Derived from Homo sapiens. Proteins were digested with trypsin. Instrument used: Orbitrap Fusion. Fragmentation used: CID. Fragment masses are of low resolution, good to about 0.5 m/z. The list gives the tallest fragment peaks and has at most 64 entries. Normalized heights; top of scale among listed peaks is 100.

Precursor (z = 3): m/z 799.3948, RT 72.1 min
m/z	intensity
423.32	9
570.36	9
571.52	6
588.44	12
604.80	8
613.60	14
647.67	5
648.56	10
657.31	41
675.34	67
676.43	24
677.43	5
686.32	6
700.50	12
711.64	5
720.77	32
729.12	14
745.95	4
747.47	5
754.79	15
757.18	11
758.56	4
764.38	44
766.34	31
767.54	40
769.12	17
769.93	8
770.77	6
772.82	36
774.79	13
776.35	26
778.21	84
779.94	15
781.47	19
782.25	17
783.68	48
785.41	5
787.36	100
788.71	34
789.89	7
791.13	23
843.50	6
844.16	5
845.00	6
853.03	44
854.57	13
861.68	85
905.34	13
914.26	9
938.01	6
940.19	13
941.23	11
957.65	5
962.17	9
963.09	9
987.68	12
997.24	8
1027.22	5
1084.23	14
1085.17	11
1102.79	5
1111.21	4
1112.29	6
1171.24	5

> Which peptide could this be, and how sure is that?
{"(+229.16)-GTEASPPQNNSGSSSPVFTFR": "99%"}

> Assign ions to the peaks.
y3: 423.32
b10(2+): 613.60
b11-H2O(2+): 647.67
b11(2+) or b5-H2O: 657.31
b5: 675.34
b5 isotope: 676.43
y13(2+): 700.50
b13(2+): 729.12
y14(2+): 764.38
y6: 766.34
b14(2+): 772.82
y16(2+): 861.68
b17(2+): 914.26
y8 or y18(2+): 940.19
b18(2+): 987.68
b8: 997.24
y9: 1027.22
y10: 1084.23
y10 isotope: 1085.17
y11: 1171.24

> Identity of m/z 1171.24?
Ion: y11. m/z: 1171.24. Corresponds to the last 11 residues (SGSSSPVFTFR), charge 1+.

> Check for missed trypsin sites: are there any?
No.

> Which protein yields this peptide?
Calmodulin-regulated spectrin-associated protein 3 (CAMSAP3, Q9P1Y5), residues 337 to 357.

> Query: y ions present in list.
y3, y6, y9, y10, y11, y13, y14 and y16.